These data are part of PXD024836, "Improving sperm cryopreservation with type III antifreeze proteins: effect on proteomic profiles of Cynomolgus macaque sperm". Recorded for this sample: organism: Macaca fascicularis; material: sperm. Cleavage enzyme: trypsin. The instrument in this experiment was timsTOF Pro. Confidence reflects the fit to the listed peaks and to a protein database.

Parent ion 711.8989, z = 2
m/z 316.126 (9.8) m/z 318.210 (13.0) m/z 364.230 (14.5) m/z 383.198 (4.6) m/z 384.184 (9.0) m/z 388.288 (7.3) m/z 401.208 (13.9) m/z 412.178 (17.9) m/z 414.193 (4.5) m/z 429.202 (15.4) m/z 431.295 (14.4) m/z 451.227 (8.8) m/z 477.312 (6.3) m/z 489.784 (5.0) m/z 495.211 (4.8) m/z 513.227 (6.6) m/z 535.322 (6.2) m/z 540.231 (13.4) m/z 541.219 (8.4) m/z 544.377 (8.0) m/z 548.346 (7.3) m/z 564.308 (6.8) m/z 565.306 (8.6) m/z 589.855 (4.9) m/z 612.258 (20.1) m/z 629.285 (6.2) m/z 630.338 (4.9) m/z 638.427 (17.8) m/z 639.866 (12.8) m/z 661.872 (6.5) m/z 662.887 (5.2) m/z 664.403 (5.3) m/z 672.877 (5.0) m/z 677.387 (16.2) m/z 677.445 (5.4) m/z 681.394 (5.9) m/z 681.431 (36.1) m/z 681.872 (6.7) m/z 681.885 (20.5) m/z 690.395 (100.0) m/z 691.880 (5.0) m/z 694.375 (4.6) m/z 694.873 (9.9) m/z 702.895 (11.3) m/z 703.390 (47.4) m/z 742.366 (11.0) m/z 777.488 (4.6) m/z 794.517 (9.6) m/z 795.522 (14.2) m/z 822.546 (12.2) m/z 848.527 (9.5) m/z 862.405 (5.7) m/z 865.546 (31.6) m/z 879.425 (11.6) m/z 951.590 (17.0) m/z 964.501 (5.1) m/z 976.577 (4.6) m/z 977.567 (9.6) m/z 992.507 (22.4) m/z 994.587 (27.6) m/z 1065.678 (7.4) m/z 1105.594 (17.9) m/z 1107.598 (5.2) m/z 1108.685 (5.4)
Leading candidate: GSGNLEAIHIIK[Carbamyl]K (confidence 0.85)
Mods: carbamylation on K12
Molecular formula: C62H107N19O19
Theoretical neutral mass: 1421.7991 Da
Precursor error: -11.1 ppm
Matched intensity: 57%
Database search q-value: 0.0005
Explained peaks: 316.126 b4, 318.210 y2, 364.230 IHI internal, 401.208 a5, 412.178 b5-NH3, 414.193 GNLE internal, 429.202 b5, 431.295 y3, 451.227 EAIH internal, 477.312 IHII internal, 540.231 b6-H2O, 541.219 b6-NH3, 544.377 y4, 612.258 b7-NH3, 629.285 b7, 630.338 b12-NH3²⁺, 639.866 y11²⁺, 664.403 y5-NH3, 681.431 y5, 702.895 prec-H2O²⁺, 703.390 prec-NH3²⁺, 742.366 b8, 777.488 y6-NH3, 794.517 y6, 848.527 y7-NH3, 862.405 b9-NH3, 865.546 y7, 879.425 b9, 976.577 y8-H2O, 977.567 y8-NH3, 992.507 b10, 994.587 y8, 1105.594 b11